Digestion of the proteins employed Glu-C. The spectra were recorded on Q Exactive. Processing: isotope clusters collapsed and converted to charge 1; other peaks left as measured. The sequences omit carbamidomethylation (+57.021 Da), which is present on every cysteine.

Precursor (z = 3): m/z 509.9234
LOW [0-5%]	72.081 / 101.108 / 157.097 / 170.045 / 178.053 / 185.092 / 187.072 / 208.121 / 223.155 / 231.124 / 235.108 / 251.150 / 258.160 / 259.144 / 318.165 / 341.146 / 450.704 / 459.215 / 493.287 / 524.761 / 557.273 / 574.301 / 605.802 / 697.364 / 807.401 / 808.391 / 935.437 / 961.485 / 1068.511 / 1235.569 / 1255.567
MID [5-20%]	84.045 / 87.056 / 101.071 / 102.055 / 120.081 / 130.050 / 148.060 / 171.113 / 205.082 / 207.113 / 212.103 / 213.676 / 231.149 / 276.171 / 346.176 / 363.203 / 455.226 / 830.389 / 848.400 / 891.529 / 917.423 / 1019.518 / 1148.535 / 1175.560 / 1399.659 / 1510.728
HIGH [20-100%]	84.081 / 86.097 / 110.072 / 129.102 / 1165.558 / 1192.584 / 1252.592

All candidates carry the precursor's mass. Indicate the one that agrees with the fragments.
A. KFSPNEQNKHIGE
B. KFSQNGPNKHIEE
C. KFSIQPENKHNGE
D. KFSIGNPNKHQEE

Answer: A
b and y ions matched in the spectrum: 13 for A, 6 for B, 7 for C and 6 for D.

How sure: 0.99
Peak labels:
m/z 84.045: imm(E-H2O)
m/z 84.081: imm(K-NH3)
m/z 86.097: imm(L/I)
m/z 87.056: imm(N)
m/z 101.071: imm(Q)
m/z 101.108: a1
m/z 102.055: imm(E)
m/z 110.072: imm(H)
m/z 120.081: imm(F)
m/z 130.050: y1-H2O
m/z 148.060: y1
m/z 157.097: internal-SP-CO
m/z 171.113: internal-IG
m/z 185.092: internal-SP
m/z 187.072: y2-H2O
m/z 205.082: y2
m/z 207.113: internal-FS-CO
m/z 212.103: internal-PN
m/z 223.155: internal-HI-CO
m/z 235.108: internal-FS
m/z 251.150: internal-HI
m/z 258.160: b2-H2O
m/z 259.144: b2-NH3
m/z 276.171: b2
m/z 318.165: y3
m/z 341.146: internal-PNE
m/z 346.176: b3-NH3
m/z 363.203: b3
m/z 455.226: y4
m/z 493.287: internal-NKHI
m/z 557.273: b5-NH3
m/z 574.301: b5
m/z 605.802: b10²⁺
m/z 697.364: y6
m/z 808.391: y7-NH3
m/z 1068.511: y9
m/z 1148.535: y10-NH3
m/z 1165.558: y10
m/z 1192.584: b10-H2O
m/z 1235.569: y11-NH3
m/z 1252.592: y11
m/z 1399.659: y12